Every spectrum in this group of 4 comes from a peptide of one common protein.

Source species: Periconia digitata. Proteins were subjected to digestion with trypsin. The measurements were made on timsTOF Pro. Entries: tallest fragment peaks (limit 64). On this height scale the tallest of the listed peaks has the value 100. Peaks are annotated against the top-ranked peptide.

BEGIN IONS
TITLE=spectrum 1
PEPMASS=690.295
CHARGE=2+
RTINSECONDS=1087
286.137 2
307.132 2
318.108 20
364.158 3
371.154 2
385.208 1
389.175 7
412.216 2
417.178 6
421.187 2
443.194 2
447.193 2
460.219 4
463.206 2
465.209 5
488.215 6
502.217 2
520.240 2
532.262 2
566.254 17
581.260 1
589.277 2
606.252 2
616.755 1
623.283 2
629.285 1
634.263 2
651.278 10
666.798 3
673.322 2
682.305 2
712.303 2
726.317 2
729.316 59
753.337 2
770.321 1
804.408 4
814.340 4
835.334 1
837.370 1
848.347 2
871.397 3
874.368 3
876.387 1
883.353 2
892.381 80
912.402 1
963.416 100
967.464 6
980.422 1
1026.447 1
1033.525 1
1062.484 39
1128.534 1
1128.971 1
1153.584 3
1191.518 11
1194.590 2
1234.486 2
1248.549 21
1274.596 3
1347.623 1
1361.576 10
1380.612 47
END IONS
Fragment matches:
963.416 y_8+
892.381 y_7+
729.316 y_6+
1062.484 y_9+
1248.549 y_11+
318.108 b_3+
566.254 y_5+
1191.518 y_10+
651.278 b_6+
417.178 b_4+
488.215 b_5+
465.209 y_4+
460.219 a_5+
814.340 b_7+
364.158 y_3+
874.368 y_7-H2O+
623.283 a_6+
286.137 int(GEV)
447.193 y_4-H2O+
712.303 y_6-NH3+
Match: MGEVAYYTTGC(cam)K [99%]

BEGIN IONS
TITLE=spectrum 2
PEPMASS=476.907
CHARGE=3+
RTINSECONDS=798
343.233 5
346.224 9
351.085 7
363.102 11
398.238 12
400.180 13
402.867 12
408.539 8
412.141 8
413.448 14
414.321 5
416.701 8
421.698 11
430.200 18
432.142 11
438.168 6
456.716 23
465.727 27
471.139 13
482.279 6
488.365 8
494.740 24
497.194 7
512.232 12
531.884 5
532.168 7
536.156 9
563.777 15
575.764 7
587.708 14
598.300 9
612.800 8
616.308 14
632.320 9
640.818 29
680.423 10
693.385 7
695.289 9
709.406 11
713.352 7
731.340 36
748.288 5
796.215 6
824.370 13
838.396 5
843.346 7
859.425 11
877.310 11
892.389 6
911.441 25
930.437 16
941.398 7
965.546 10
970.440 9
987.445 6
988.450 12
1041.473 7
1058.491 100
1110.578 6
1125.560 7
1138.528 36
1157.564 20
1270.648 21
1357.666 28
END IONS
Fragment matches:
1058.491 y_10+
731.340 y_6+
1357.666 y_13+
465.727 y_8++
456.716 y_8-H2O++
1270.648 y_12+
1157.564 y_11+
430.200 y_7++
930.437 y_8+
616.308 y_5+
421.698 y_7-NH3++
970.440 y_9-NH3+
1041.473 y_10-NH3+
438.168 int(DQGH)
987.445 y_9+
Match: ASLVAGAQDQGHFK [99%]

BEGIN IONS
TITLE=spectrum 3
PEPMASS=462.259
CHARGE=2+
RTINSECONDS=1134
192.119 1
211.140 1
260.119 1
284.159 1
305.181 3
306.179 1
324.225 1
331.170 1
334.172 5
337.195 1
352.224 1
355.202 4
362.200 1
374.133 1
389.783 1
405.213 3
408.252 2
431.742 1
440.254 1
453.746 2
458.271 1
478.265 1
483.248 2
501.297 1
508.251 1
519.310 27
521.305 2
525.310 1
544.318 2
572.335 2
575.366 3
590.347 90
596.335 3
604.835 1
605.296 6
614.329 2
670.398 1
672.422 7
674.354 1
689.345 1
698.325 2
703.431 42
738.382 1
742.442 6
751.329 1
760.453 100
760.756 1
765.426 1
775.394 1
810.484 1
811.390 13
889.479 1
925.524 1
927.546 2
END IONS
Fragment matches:
760.453 y_8+
590.347 y_6+
703.431 y_7+
519.310 y_5+
742.442 y_8-H2O+
334.172 b_3+
405.213 b_4+
305.181 y_3+
572.335 y_6-H2O+
453.746 precursor-NH3++
352.224 y_7++
306.179 a_3+
501.297 y_5-H2O+
Match: YGIALTSAK [99%]

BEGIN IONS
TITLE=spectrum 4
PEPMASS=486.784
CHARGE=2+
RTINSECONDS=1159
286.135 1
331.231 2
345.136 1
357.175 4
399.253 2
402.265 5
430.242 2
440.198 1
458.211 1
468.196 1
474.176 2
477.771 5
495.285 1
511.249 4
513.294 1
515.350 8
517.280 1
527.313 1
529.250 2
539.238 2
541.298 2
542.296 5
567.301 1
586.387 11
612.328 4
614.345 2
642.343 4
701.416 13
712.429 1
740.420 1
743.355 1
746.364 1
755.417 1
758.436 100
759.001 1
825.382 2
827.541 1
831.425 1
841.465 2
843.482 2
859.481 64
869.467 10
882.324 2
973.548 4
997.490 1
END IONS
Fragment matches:
758.436 y_8+
859.481 y_9+
701.416 y_7+
586.387 y_6+
515.350 y_5+
402.265 y_4+
477.771 precursor-H2O++
357.175 int(GDAI)
642.343 b_7+
331.231 y_3+
614.345 a_7+
430.242 y_9++
841.465 y_9-H2O+
755.417 b_8+
345.136 int(TGDA)
740.420 y_8-H2O+
Match: LTGDAIAIAK [99%]

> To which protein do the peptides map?
Plasma membrane ATPase (PDIGIT_LOCUS4221, A0A9W4U9B9).

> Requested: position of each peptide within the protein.
MGEVAYYTTGCK (291-302), YGIALTSAK (307-315), ASLVAGAQDQGHFK (323-336), LTGDAIAIAK (612-621).

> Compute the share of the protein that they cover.
Covered residues: 45/998 (5%).